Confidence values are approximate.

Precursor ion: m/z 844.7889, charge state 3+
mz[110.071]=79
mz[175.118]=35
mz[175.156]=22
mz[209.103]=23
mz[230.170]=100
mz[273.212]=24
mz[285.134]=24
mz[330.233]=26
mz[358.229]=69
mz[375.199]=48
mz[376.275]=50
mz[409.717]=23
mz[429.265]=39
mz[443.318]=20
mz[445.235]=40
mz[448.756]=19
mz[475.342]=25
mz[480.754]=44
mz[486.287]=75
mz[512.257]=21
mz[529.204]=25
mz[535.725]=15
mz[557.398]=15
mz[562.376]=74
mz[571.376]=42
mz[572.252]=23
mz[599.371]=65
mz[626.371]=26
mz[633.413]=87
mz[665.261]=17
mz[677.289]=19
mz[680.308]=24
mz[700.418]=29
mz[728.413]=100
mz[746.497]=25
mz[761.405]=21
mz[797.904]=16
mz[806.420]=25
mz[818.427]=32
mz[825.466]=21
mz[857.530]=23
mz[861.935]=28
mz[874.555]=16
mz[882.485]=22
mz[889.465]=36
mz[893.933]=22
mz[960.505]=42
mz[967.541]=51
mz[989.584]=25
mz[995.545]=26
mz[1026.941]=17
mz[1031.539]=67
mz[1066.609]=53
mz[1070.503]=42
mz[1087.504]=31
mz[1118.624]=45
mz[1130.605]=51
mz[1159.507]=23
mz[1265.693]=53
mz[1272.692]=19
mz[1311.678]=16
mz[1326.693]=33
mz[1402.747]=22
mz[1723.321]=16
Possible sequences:
- [TMT6plex]-SMIEAGAAAVHFEDQLASVK[TMT6plex], probability 0.99
Modifications: a TMT 6/10/11-plex tag on the N-terminus and a TMT 6/10/11-plex tag on K20
Chemical formula: C106[13C]8H184N26[15N]2O34S
Backbone bonds with an ion: 15 of 19
Neutral mass: 2531.345 Da
Residues the ladder does not order: S1-A5
Interpreted peaks:
mz[110.071]=79 "H immonium"
mz[175.118]=35 "unassigned"
mz[175.156]=22 "unassigned"
mz[209.103]=23 "unassigned"
mz[230.170]=100 "whole tag"
mz[273.212]=24 "unassigned"
mz[285.134]=24 "unassigned"
mz[330.233]=26 "unassigned"
mz[358.229]=69 "unassigned"
mz[375.199]=48 "unassigned"
mz[376.275]=50 "y1+"
mz[409.717]=23 "unassigned"
mz[429.265]=39 "y6-NH3++"
mz[443.318]=20 "unassigned"
mz[445.235]=40 "unassigned"
mz[448.756]=19 "unassigned"
mz[475.342]=25 "y2+"
mz[480.754]=44 "unassigned"
mz[486.287]=75 "y7-H2O++"
mz[512.257]=21 "unassigned"
mz[529.204]=25 "int HFED"
mz[535.725]=15 "unassigned"
mz[557.398]=15 "unassigned"
mz[562.376]=74 "y3+"
mz[571.376]=42 "unassigned"
mz[572.252]=23 "unassigned"
mz[599.371]=65 "unassigned"
mz[626.371]=26 "unassigned"
mz[633.413]=87 "y4+"
mz[665.261]=17 "unassigned"
mz[677.289]=19 "unassigned"
mz[680.308]=24 "unassigned"
mz[700.418]=29 "unassigned"
mz[728.413]=100 "unassigned"
mz[746.497]=25 "y5+"
mz[761.405]=21 "b5+"
mz[797.904]=16 "unassigned"
mz[806.420]=25 "unassigned"
mz[818.427]=32 "b6+"
mz[825.466]=21 "unassigned"
mz[857.530]=23 "y6-NH3+"
mz[861.935]=28 "unassigned"
mz[874.555]=16 "y6+"
mz[882.485]=22 "unassigned"
mz[889.465]=36 "b7+"
mz[893.933]=22 "b15++"
mz[960.505]=42 "b8+"
mz[967.541]=51 "unassigned"
mz[989.584]=25 "y7+"
mz[995.545]=26 "unassigned"
mz[1026.941]=17 "unassigned"
mz[1031.539]=67 "b9+"
mz[1066.609]=53 "unassigned"
mz[1070.503]=42 "unassigned"
mz[1087.504]=31 "unassigned"
mz[1118.624]=45 "y8+"
mz[1130.605]=51 "b10+"
mz[1159.507]=23 "unassigned"
mz[1265.693]=53 "y9+"
mz[1272.692]=19 "unassigned"
mz[1311.678]=16 "unassigned"
mz[1326.693]=33 "unassigned"
mz[1402.747]=22 "y10+"
mz[1723.321]=16 "unassigned"

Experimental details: Protein cleavage by trypsin. Note that the instrument was Orbitrap Fusion Lumos.